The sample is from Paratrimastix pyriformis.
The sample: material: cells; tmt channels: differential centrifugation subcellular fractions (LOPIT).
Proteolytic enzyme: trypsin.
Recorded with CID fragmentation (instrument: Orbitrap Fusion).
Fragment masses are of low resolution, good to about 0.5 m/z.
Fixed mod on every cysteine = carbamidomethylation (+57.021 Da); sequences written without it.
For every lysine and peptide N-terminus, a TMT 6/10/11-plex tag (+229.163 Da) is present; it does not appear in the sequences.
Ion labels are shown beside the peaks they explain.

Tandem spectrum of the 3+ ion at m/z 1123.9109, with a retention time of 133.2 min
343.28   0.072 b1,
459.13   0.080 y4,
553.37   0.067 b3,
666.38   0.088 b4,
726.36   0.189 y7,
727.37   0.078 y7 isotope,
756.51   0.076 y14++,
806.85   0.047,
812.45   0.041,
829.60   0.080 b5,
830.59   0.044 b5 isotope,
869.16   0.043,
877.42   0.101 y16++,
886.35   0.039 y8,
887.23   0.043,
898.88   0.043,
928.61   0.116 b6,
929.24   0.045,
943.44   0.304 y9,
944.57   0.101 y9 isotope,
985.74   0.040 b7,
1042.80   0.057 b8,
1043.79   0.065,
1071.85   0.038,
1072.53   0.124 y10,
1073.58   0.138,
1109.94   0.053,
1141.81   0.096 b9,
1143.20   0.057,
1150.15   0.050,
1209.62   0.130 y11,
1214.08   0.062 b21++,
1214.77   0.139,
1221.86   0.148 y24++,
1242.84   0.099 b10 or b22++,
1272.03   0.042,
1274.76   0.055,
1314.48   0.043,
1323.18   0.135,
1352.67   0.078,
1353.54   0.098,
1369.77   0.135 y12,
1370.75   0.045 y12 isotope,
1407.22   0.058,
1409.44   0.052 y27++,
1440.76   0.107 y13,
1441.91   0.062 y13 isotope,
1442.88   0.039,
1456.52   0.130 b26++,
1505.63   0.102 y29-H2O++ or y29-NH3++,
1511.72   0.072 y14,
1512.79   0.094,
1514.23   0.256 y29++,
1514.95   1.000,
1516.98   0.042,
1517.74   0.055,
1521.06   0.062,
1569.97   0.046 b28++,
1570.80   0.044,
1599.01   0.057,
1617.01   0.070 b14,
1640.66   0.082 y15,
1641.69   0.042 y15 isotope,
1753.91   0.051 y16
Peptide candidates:
  IPLIYVGGVTSTADIEAACHEGCPAVQVGR	confident
Molecular formula: C143[13C]4H238N39[15N]O46S2; Matched intensity: 56%; Bond coverage: 20 of 29; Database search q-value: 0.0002; Protein's organism: Paratrimastix pyriformis; Order not shown by the fragments: P2-L3, T10-D14, P24-V26, Q27-V28, G29-R30